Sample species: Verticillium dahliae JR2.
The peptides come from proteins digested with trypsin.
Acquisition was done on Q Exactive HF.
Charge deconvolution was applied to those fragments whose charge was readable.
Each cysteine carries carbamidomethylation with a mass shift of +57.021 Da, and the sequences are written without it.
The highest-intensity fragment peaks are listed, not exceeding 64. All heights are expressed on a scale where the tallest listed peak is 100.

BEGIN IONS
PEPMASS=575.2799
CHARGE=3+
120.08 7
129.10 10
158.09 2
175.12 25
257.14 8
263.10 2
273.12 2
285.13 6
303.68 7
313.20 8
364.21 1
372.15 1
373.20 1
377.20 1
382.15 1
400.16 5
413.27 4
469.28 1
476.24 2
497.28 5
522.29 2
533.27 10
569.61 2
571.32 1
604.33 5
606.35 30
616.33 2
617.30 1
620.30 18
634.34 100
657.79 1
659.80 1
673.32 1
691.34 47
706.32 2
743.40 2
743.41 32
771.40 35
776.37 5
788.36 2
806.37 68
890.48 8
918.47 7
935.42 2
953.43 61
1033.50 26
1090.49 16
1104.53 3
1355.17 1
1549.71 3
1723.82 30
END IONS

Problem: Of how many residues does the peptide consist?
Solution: Length: 16 residues.

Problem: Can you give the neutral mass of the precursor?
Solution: Result 1722.818 Da; calc: (m/z − 1.00728) × 3.

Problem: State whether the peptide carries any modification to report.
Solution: Nope.

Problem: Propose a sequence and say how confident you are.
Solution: GVRPSHHFDASGSVDR
Estimated probability: 0.99

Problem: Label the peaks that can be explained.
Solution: F immonium = 120.08, a2 = 129.10, y1-NH3 = 158.09, y1 = 175.12, HF-CO internal = 257.14, FD internal = 263.10, y2-NH3 = 273.12, HF internal = 285.13, b3 = 313.20, b7-H2O 2+ = 377.20, HFD internal = 400.16, y4 = 476.24, b5 = 497.28, y5 = 533.27, precursor-NH3 3+ = 569.61, a6 = 606.35, b6-H2O = 616.33, y6 = 620.30, b6 = 634.34, y12 2+ = 657.79, b13-NH3 2+ = 659.80, y7 = 691.34, y13 2+ = 706.32, a7 = 743.41, b7 = 771.40, y8-H2O = 788.36, y8 = 806.37, a8 = 890.48, b8 = 918.47, y9-H2O = 935.42, y9 = 953.43, b9 = 1033.50, y10 = 1090.49, b10 = 1104.53, b15 = 1549.71, precursor = 1723.82

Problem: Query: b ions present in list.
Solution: b3, b5, b6, b7, b8, b9, b10 and b15.

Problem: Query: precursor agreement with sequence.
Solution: Against the calculated m/z of 575.2802, the error is -0.4 ppm.

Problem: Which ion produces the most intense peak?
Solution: m/z: 634.34 | Ion: b6 | Description: the first 6 residues (GVRPSH), charge 1+